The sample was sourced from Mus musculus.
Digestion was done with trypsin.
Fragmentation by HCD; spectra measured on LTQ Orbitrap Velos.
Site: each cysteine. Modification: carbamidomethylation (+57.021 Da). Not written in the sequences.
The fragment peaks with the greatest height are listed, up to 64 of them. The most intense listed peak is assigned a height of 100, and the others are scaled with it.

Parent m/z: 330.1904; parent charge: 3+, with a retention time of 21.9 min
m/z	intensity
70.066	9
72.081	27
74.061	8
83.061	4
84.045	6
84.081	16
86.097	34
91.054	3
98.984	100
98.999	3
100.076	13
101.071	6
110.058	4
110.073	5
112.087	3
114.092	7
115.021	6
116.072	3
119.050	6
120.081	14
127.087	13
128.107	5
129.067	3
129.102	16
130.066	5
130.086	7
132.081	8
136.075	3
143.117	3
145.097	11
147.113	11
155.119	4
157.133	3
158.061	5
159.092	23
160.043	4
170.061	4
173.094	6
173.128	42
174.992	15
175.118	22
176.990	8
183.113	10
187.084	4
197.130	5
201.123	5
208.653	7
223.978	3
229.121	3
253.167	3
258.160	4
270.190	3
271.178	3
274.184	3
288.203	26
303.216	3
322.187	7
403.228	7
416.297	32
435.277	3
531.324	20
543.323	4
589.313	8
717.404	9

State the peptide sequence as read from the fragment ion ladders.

The precursor is at m/z 330.1904, its charge is 3+, and its neutral mass is 987.549 Da.

y series (read from the C-terminus; start 19.018, water plus a proton):
y1 147.113: +128.095 = K
y2 303.216: +156.103 = R
y3 416.297: +113.081 = L/I
y4 531.324: +115.027 = D
y5 717.404: +186.080 = W
Step from the last y ion to MH+: 271.15 = a gap (residues unknown)

Reading, N- to C-terminus: [gap 271.15]WDLRK (unresolved stretches are given as masses). L stands for leucine or isoleucine, which have the same mass.

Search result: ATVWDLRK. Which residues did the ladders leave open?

ATV accounts for the 271.15 gap (calc. 271.153).
Total: 987.550 Da calculated, 987.549 Da from the precursor.

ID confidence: very high, 99%
What each peak is:
V immonium: 72.081
y1^2+: 74.061
K-NH3 immonium: 84.081
L/I immonium: 86.097
R-NH3 immonium: 112.087
y1-H2O: 129.102
y1-NH3: 130.086
a2: 145.097
y1: 147.113
W immonium: 159.092
b2: 173.094
y3^2+: 208.653
y2: 303.216
y3: 416.297
y4: 531.324
y5: 717.404